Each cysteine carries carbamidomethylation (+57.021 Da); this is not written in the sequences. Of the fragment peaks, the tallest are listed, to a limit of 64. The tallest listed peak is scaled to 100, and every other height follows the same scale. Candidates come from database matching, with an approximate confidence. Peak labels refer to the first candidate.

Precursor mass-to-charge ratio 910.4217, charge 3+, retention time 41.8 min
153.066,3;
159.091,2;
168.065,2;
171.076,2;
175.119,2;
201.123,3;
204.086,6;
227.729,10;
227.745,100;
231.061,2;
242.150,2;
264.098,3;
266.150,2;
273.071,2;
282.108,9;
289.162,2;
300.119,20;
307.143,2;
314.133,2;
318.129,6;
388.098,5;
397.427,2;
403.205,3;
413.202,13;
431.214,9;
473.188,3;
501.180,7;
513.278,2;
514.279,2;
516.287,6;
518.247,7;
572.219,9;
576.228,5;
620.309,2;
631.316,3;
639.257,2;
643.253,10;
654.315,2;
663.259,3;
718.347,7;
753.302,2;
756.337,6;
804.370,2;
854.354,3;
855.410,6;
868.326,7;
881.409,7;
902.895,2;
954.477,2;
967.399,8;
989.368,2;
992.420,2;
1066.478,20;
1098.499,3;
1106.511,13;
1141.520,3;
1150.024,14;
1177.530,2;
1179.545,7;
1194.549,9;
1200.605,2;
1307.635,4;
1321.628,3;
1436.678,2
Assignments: 175.119 is y1+; 289.162 is y2+; 300.119 is b3-H2O+; 314.133 is int PTD; 318.129 is b3+; 403.205 is y3+; 413.202 is b4-H2O+; 431.214 is b4+; 516.287 is y4+; 518.247 is b5+; 576.228 is int PTDFD; 631.316 is y5+; 654.315 is y11++; 663.259 is int PTDFDS; 718.347 is y6+; 881.409 is y7+; 1106.511 is y19++; 1141.520 is y20-NH3++; 1150.024 is y20++; 1177.530 is y10-NH3+; 1194.549 is y10+; 1307.635 is y11+; 1436.678 is y12+
Ranked matches:
1. (+42.01)-SSTLSPTDFDSLEIQGQYSDINNR - 99%
Theoretical neutral mass: 2728.2464 Da | Precursor mass error: -1.1 ppm | Explained intensity: 35% | Residues the ladder does not order: S1-T3, P6-L12, Q15-Q17

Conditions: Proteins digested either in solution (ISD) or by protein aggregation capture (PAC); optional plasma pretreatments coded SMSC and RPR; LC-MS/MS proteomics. Protein cleavage by trypsin. Fragmentation was carried out by HCD.